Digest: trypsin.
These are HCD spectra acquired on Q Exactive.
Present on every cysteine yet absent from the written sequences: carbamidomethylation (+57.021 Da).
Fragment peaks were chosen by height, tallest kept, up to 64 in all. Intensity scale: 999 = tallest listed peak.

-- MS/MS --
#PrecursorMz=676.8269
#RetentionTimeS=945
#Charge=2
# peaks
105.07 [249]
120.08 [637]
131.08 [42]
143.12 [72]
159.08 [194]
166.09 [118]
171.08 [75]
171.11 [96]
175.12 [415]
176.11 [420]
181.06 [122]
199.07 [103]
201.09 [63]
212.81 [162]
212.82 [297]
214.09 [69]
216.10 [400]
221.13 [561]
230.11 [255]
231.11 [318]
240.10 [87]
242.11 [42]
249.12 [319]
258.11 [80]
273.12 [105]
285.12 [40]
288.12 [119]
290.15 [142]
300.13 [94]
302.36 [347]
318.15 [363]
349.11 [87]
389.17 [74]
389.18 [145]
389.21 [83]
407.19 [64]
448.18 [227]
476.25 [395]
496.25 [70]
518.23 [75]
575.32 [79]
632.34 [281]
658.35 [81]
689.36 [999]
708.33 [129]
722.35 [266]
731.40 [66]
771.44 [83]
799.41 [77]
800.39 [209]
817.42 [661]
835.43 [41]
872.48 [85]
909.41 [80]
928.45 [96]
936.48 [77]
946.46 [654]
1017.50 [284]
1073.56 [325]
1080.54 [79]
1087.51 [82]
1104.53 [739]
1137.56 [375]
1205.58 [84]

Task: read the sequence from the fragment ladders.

The precursor appears at m/z 676.8269 with charge 2+; its neutral mass is 1351.639 Da.

y series read C-terminus first; origin at water plus a proton (19.018):
y1 175.12: +156.10 = R
y2 290.15: +115.03 = D
y3 389.21: +99.06 = V
y4 476.25: +87.04 = S
y5 575.32: +99.07 = V
y6 632.34: +57.02 = G
y7 689.36: +57.02 = G
y8 817.42: +128.06 = Q
y9 946.46: +129.04 = E
y10 1017.50: +71.04 = A
y11 1104.53: +87.03 = S
y12 1205.58: +101.05 = T
Gap between the last y ion and the whole peptide (MH+): 147.07 = F

The b series is read from the N-terminus and starts from a proton (1.007):
b2 249.12: +248.11 = a gap that fits F + T (order open)
b4 407.19: +158.07 = a gap that fits A + S, or G + T (order open)

The peptide in the match is FTSAEQGGVSVDR, at 1351.637 Da by calculation.

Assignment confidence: 99%
Explained peaks: 689.36 is y7, 1104.53 is y11, 817.42 is y8, 946.46 is y9, 120.08 is F immonium, 221.13 is a2, 175.12 is y1, 476.25 is y4, 318.15 is b3-18, 249.12 is b2, 231.11 is b2-18, 1017.50 is y10, 632.34 is y6, 230.11 is EQ-28 internal, 800.39 is y8-17, 159.08 is SA internal, 389.18 is b4-18, 290.15 is y2, 288.12 is SAE internal, 273.12 is y2-17, 928.45 is y9-18, 240.10 is EQ-18 internal, 1205.58 is y12, 389.21 is y3, 1087.51 is y11-17, 258.11 is EQ internal, 575.32 is y5, 799.41 is y8-18, 518.23 is b5-18, 389.17 is TSAE internal, 407.19 is b4, 201.09 is AE internal, 131.08 is SA-28 internal